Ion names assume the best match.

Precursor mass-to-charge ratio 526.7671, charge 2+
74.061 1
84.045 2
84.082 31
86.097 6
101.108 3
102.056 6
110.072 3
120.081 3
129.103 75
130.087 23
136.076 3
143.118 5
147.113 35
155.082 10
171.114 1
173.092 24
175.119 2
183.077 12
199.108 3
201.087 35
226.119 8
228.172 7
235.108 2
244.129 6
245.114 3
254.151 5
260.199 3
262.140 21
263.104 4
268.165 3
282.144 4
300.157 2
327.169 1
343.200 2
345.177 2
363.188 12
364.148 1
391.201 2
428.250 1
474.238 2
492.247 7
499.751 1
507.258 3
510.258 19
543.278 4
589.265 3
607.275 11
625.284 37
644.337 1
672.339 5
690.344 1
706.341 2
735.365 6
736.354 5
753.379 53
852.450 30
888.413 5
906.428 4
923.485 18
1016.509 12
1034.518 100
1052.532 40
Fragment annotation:
147.113: y1 +K
262.140: y2 +D
363.188: y3 +T
510.258: y4 +F
625.284: y5 +D
753.379: y6 +K
852.450: y7 +V
923.485: y8 +A
201.087: b2 +EA
300.157: b3 +V
428.250: b4 +K
543.278: b5 +D
690.344: b6 +F
906.428: b8 +TD
129.103: y1-H2O
130.087: y1-NH3
244.129: y2-H2O
245.114: y2-NH3
345.177: y3-H2O
492.247: y4-H2O
607.275: y5-H2O
735.365: y6-H2O
736.354: y6-NH3
183.077: b2-H2O
282.144: b3-H2O
672.339: b6-H2O
888.413: b8-H2O
102.056: a1
173.092: a2
1052.532: prec
143.118: int(AV-CO)
171.114: int(AV)
228.172: int(VK)
235.108: int(DF-CO)
263.104: int(DF)
343.200: int(VKD)
364.148: int(DFT)
391.201: int(KDF)
74.061: imm(T)
84.045: imm(E-H2O)
84.082: imm(K-NH3)
101.108: imm(K)
120.081: imm(F)
Putative peptide: EAVKDFTDK
Posterior probability: 0.99
Precursor mass error: +1.0 ppm
Bonds covered: 8 of 8
Taxon: Sordaria macrospora
Specificity: one end was not made by the enzyme
Residues whose order the peaks leave open: none

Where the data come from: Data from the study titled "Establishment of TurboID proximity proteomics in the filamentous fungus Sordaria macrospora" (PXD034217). Species sampled: Sordaria macrospora. Sample conditions: material: mycelium; medium: Sordaria Westergaard's medium with 50 nM biotin and 40 mg/L arginine; time: 4 days growth; treatment: biotin boost 10 µM, 30 min; extract: biotin affinity purification (Strep-Tactin). Proteins were proteolysed with trypsin. Instrument used: Q Exactive HF. The software merged each recognised isotope cluster into one peak at charge 1.